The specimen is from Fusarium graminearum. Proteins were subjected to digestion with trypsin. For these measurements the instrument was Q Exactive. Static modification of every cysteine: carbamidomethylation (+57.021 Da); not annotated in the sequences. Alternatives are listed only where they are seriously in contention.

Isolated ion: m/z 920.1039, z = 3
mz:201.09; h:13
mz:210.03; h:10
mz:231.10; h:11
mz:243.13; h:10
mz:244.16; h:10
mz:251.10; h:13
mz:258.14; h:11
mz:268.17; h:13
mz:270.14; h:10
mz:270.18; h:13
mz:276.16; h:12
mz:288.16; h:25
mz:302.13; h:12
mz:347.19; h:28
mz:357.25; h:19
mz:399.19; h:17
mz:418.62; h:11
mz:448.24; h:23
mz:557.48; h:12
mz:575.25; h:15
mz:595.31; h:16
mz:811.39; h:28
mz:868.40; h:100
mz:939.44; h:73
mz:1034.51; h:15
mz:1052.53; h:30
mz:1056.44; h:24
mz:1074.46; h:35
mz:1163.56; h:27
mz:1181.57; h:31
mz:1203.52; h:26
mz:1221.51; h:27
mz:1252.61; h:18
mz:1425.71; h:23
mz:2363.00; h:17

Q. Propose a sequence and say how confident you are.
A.
1) SVTEQGDLDEFLATAELAGTDFTAEK | very strong, 99%

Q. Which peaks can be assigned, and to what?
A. internal AE (201.09), internal TE (231.10), internal EL (243.13), y2-H2O (258.14), b3-H2O (270.14), y2 (276.16), b3 (288.16), internal TAE (302.13), y3 (347.19), b4-H2O (399.19), y4 (448.24), y5 (595.31), y7 (811.39), y8 (868.40), y9 (939.44), y10-H2O (1034.51), y10 (1052.53), b10-H2O (1056.44), b10 (1074.46), y11-H2O (1163.56), y11 (1181.57), b11-H2O (1203.52), y12 (1252.61)

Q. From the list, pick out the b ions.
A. b3 and b10.

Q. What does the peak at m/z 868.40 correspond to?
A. The annotation at m/z 868.40 is y8, which stands for the last 8 residues (GTDFTAEK), charge 1+.

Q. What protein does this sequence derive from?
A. CP-type G domain-containing protein (FUG_LOCUS122176, A0A4U9FCL3, Gibberella zeae), residues 61 to 86.